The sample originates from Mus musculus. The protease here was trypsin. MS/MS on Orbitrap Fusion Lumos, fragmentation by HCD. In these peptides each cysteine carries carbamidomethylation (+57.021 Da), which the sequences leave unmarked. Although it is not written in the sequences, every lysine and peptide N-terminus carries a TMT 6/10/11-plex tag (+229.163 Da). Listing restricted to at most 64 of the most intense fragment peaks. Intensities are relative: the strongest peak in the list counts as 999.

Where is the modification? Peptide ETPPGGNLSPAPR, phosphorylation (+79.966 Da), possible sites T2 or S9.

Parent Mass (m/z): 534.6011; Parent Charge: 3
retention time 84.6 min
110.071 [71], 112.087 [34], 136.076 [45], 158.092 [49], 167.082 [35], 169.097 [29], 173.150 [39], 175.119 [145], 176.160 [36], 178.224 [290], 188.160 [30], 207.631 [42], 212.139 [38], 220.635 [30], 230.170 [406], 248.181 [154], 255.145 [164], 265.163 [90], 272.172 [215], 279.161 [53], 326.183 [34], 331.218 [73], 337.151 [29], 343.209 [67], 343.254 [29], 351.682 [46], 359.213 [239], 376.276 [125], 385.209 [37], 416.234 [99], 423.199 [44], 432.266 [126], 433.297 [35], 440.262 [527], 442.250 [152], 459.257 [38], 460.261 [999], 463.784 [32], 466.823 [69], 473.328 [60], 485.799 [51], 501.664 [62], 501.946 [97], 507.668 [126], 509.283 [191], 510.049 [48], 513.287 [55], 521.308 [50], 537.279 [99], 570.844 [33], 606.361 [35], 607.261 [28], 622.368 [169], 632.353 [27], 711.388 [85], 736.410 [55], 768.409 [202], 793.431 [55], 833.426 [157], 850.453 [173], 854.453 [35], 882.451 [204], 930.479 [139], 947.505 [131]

Answer: S9 (ETPPGGNLS(+79.97)PAPR). b_2 at 460.261, b_6 at 768.409 and b_7 at 882.451: consistent with S9, not with T2.

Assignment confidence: secure
Ion assignments: y_1 (175.12); y_2 (272.17); y_3 (343.21); y_4 (440.26); y_4(2+) (220.64); y_5 (607.26); b_1 (359.21); b_2 (460.26); b_5 (711.39); b_6 (768.41); b_7 (882.45); y_1-NH3 (158.09); y_2-NH3 (255.15); y_3-NH3 (326.18); y_5-H3PO4 (509.28); y_6-H3PO4 (622.37); y_7-H3PO4 (736.41); y_8-H3PO4 (793.43); y_9-H3PO4 (850.45); y_10-H3PO4 (947.51); b_2-H2O (442.25); a_1 (331.22); a_2 (432.27); a_7 (854.45); prec-H3PO4(3+) (501.95); int. PA (169.10); int. PPGGN (423.20); imm. R-NH3 (112.09); whole tag (230.17)